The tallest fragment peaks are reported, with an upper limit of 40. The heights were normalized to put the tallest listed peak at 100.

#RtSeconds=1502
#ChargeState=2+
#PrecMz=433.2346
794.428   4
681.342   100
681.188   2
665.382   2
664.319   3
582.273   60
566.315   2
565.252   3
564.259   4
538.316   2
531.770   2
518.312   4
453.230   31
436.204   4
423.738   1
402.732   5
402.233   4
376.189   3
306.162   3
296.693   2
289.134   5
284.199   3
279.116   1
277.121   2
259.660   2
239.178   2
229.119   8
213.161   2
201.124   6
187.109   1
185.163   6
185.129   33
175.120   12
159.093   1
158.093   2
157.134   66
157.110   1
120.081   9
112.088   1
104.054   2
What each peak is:
175.120 y1 +R
306.162 y2 +M
453.230 y3 +F
582.273 y4 +E
681.342 y5 +V
794.428 y6 +L
185.129 b2 +AL
284.199 b3 +V
157.110 y1-H2O
158.093 y1-NH3
289.134 y2-NH3
436.204 y3-NH3
564.259 y4-H2O
565.252 y4-NH3
664.319 y5-NH3
157.134 a2
201.124 internal VE-CO
213.161 internal LV
229.119 internal VE
277.121 internal EF
279.116 internal FM
376.189 internal VEF
104.054 imm. M
112.088 imm. R-NH3
120.081 imm. F
Assignment: ALVEFMR, 0.99
Formula: C39H64N10O10S | Calculated monoisotopic mass: 864.4528 Da | Precursor error: +2.2 ppm | Intensity explained: 91% | Backbone bonds with an ion: 6 of 6 | Protein match: Phosphoserine aminotransferase (serC, A0A8S0XUR1) | Observed mass: 864.455 Da | Residues the ladder does not order: none

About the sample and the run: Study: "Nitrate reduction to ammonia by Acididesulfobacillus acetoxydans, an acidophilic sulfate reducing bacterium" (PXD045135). Species of origin: Acididesulfobacillus acetoxydans. Recorded for this sample: strain: DSM 29876; material: cells; medium: anoxic basal medium with glycerol and yeast extract; time: mid-exponential phase; treatment: sulfate as electron acceptor (20 mM sulfate). The digestion used trypsin. The instrument was Orbitrap Exploris 480, and the fragmentation method was HCD.